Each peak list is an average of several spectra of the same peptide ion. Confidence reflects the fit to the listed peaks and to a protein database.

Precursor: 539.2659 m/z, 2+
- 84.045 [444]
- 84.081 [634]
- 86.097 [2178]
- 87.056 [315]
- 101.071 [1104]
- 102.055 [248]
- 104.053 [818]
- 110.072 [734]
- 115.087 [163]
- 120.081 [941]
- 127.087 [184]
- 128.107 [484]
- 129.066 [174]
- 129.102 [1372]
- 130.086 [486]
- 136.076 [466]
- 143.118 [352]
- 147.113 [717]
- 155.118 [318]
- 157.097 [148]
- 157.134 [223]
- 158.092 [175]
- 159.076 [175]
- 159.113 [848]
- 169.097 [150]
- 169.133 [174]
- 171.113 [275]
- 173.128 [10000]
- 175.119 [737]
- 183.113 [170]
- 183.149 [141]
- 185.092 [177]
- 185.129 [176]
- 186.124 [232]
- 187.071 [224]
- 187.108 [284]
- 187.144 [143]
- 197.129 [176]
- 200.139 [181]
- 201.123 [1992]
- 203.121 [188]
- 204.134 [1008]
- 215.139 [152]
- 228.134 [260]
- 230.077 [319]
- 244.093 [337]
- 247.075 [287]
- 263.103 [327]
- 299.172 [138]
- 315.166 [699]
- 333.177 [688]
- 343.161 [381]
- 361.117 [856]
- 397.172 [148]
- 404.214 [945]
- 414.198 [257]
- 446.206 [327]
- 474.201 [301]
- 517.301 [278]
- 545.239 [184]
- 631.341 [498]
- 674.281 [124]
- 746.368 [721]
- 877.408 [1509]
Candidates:
1. TVMDNLAEGK (confident)
PTMs: none | Cleavages seen: 8 of 9 | Source protein: ATP-binding protein Uup (uup, P43672) | Order not fixed by the main ion series: T1-V2
Interpreted peaks: a2 173.128, L/I immonium 86.097, b2 201.123, y8 877.408, y1-H2O 129.102, y2 204.134, y4 404.214, int MDN 361.117, M immonium 104.053, y7 746.368, y1 147.113, y3-H2O 315.166, y3 333.177, K-NH3 immonium 84.081, y6 631.341, y1-NH3 130.086, E-H2O immonium 84.045, int DNL 343.161, int DN 230.077, N immonium 87.056, int MDNL 474.201, int MD 247.075, y2-NH3 187.108, y5 517.301, int NL 228.134, int DNLA 414.198, E immonium 102.055, y2-H2O 186.124, int EG 187.071, int LA-CO 157.134, int NL-CO 200.139, int LA 185.129, int EG-CO 159.076, b2-H2O 183.113, int NLA 299.172

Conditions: Sample organism: Escherichia coli. Peptide fragmentation: HCD.